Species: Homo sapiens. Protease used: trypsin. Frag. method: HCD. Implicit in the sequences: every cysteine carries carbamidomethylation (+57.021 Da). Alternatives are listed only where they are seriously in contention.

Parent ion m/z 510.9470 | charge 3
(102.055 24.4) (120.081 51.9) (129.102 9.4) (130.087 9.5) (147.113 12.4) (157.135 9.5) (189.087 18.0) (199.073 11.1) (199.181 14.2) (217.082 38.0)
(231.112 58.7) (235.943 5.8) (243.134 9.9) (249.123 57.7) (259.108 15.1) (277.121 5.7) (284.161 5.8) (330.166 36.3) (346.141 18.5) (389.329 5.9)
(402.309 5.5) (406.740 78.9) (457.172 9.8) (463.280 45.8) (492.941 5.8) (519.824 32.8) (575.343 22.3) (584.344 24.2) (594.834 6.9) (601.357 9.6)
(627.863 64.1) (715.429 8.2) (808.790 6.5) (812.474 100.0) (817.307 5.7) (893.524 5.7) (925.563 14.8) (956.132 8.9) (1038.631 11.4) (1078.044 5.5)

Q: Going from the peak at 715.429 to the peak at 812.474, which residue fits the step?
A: The gap comes to 97.045. The residue that fits is proline (P), residue mass 97.053.

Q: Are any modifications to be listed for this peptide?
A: No modification to report.

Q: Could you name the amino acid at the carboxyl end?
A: The residue is lysine (K).

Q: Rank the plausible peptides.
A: EFSELLPNRQGLK
P(correct): 0.99

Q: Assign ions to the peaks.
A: {"147.113": "y1", "715.429": "y6", "812.474": "y7", "406.740": "y7^2+", "925.563": "y8", "463.280": "y8^2+", "1038.631": "y9", "519.824": "y9^2+", "584.344": "y10^2+", "627.863": "y11^2+", "277.121": "b2", "129.102": "y1-18", "130.087": "y1-17", "575.343": "y10-18^2+", "259.108": "b2-18", "346.141": "b3-18", "102.055": "a1", "249.123": "a2", "189.087": "internal SE-28", "199.073": "internal SE-18", "217.082": "internal SE", "243.134": "internal EL", "330.166": "internal SEL", "120.081": "imm F"}

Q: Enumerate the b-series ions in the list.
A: b2.

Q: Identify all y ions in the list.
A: y1, y6, y7, y8, y9, y10 and y11.

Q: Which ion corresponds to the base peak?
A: m/z 812.474, ion y7, the last 7 residues (PNRQGLK), charge 1+.